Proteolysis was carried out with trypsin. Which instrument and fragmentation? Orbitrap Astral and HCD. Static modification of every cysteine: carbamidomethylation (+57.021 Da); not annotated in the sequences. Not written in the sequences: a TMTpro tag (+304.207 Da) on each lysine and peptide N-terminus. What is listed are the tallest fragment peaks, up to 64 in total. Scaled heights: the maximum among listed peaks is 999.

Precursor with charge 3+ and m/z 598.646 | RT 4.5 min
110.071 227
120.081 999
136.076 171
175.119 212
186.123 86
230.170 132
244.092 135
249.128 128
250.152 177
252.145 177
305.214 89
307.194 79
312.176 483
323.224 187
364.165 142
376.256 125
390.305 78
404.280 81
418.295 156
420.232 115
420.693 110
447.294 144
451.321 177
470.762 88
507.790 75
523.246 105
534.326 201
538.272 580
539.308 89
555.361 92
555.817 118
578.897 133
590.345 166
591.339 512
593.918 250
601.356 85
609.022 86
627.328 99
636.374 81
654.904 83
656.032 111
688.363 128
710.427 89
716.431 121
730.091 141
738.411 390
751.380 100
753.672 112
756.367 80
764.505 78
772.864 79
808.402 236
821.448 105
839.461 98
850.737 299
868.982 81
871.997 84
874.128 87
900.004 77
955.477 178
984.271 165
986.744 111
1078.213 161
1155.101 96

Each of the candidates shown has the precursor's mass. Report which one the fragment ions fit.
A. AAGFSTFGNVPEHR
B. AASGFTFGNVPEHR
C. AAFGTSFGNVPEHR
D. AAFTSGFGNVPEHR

Answer: B
Matches among the b and y ions: 10 for A, 12 for B, 9 for C and 9 for D.

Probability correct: 99%
Peak assignments: {"110.071": "Imm-H", "120.081": "Imm-F", "175.119": "y1", "305.214": "tag ion", "312.176": "y2", "376.256": "b1", "447.294": "b2", "534.326": "b3", "538.272": "y4", "591.339": "b4", "738.411": "b5", "751.380": "y6", "808.402": "y7", "821.448": "b6-H2O", "839.461": "b6", "955.477": "y8"}